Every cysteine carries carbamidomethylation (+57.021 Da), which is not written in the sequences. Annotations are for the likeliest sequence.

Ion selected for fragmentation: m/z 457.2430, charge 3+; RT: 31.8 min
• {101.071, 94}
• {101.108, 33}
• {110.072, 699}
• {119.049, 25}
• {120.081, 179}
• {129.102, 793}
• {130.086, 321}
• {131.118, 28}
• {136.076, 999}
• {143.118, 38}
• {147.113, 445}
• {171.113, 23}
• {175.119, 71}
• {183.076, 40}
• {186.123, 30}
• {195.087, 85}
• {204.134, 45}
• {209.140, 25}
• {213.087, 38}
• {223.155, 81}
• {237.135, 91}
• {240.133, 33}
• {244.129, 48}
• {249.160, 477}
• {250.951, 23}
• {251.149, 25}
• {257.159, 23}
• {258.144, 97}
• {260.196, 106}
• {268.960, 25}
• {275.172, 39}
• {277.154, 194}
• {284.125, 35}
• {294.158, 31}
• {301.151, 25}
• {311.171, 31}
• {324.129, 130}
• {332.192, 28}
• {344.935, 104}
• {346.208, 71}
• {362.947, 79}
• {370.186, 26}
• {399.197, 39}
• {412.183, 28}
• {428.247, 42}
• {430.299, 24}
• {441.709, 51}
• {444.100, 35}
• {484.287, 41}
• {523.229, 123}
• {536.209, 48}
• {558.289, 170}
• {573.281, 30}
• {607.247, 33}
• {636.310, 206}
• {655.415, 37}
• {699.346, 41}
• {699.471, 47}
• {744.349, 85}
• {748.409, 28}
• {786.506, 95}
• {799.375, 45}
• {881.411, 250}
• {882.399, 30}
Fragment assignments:
y(1) +K 147.113
y(2) +Q 275.172
y(3) +A 346.208
y(5) +PD 558.289
y(7) +GE 744.349
y(8) +H 881.411
b(2) +IY 277.154
y(1)-H2O 129.102
y(1)-NH3 130.086
y(2)-H2O 257.159
y(2)-NH3 258.144
a(2) 249.160
HG internal 195.087
VH-CO internal 209.140
PD internal 213.087
VH internal 237.135
GEP internal 284.125
VHG internal 294.158
HGE internal 324.129
PDAQ internal 412.183
imm. Q 101.071
imm. K 101.108
imm. H 110.072
imm. Y 136.076
Possible identities:
* IYLVHGEPDAQK: 99%
Formula: C62H96N16O19
Calculated mass: 1368.7038 Da
Mass error: +2.5 ppm
Matched intensity: 71%
Bond coverage: 7 of 11
Order not shown by the fragments: I1-Y2, L3-V4, G6-E7, P8-D9

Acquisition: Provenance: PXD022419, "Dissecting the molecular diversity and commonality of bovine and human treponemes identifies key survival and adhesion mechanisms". Digestion was done with trypsin. The peptides were measured on Q Exactive.